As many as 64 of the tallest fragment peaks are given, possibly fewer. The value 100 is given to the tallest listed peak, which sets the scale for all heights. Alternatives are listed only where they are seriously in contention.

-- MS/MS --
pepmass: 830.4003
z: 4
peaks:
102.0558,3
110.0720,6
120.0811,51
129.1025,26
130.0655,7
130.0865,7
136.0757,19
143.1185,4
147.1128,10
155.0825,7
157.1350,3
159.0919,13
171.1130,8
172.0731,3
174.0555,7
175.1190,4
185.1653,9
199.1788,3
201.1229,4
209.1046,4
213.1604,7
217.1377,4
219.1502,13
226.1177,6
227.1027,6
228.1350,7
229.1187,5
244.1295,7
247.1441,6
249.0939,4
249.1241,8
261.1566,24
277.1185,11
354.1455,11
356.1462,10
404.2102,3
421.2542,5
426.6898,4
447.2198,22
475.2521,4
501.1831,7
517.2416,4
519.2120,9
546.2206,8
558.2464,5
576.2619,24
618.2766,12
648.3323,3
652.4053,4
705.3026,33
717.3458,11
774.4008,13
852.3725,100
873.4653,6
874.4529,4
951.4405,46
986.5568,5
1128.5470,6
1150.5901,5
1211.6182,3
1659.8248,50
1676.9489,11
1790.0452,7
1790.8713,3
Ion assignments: y1 +K 147.11 | y2 +N 261.16 | y4 +GE 447.22 | y5 +E 576.26 | y6 +E 705.30 | y7 +F 852.37 | y7 2+ 426.69 | y8 +V 951.44 | b2 +YW[+3.9949] 354.15 | b3 +M[+15.9949] 501.18 | y1-H2O 129.10 | y1-NH3 130.09 | y2-NH3 244.13 | y5-H2O 558.25 | int GL-CO 143.12 | int GL 171.11 | int GGG 172.07 | int VL-CO 185.17 | int HA 209.10 | int VL 213.16 | int VF-CO 219.15 | int IN 228.14 | int VF 247.14 | int TF 249.12 | int FE 277.12 | int VLHA 421.25 | int PFTGGG 517.24 | imm. E 102.06 | imm. H 110.07 | imm. F 120.08 | imm. Y 136.08 | imm. W 159.09
Best match: YW[+3.9949]M[+15.9949]TFNEINVVLHAPFTGGGLVFEEGENK
Certainty: toss-up
Lower-ranked matches: none
Neutral mass: 3317.572 Da

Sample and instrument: Source organism: Bacillus subtilis subsp. subtilis str. 168. The sample: strain: 168. Digest: trypsin. Tandem mass spectra were obtained on Q Exactive.